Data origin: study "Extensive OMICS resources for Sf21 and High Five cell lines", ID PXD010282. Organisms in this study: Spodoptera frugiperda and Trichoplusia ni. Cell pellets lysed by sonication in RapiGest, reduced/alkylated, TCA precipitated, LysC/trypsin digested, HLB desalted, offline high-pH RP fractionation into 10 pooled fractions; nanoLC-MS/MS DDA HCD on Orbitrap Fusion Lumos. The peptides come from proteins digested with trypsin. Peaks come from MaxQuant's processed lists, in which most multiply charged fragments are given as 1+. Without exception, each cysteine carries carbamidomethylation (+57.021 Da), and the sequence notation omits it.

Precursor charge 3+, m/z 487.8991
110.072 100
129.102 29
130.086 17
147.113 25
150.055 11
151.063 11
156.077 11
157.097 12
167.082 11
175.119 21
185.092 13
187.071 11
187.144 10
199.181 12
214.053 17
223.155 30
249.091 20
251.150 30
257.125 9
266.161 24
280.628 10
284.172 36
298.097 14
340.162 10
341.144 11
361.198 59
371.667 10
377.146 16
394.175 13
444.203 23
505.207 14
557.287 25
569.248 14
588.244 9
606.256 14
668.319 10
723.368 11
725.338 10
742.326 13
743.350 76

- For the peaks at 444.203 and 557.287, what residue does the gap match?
  The spacing comes out at 113.084. That corresponds to leucine or isoleucine (L/I), residue mass 113.084.

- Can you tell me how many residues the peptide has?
  The peptide is 12 residues long.

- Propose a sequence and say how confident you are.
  {"TM[Oxidation]QQTIGELCHK": "firm, 99%"}

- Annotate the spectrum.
  110.072 [immonium H]; 129.102 [y1-H2O]; 130.086 [y1-NH3]; 147.113 [y1]; 185.092 [b2-CH4SO]; 187.071 [internal GE]; 249.091 [b2]; 257.125 [internal QQ]; 266.161 [y2-H2O]; 284.172 [y2]; 298.097 [internal CH]; 377.146 [b3]; 444.203 [y3]; 505.207 [b4]; 557.287 [y4]; 588.244 [b5-H2O]; 606.256 [b5]; 668.319 [y5-H2O]; 725.338 [y6-H2O]; 743.350 [y6]

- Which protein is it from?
  Uncharacterized protein LOC118262759 (LOC118262759, A0A9R0CV07, Spodoptera frugiperda), residues 313 to 324 (other genes whose proteins hold it: 1).

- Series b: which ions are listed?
  b2, b3, b4 and b5.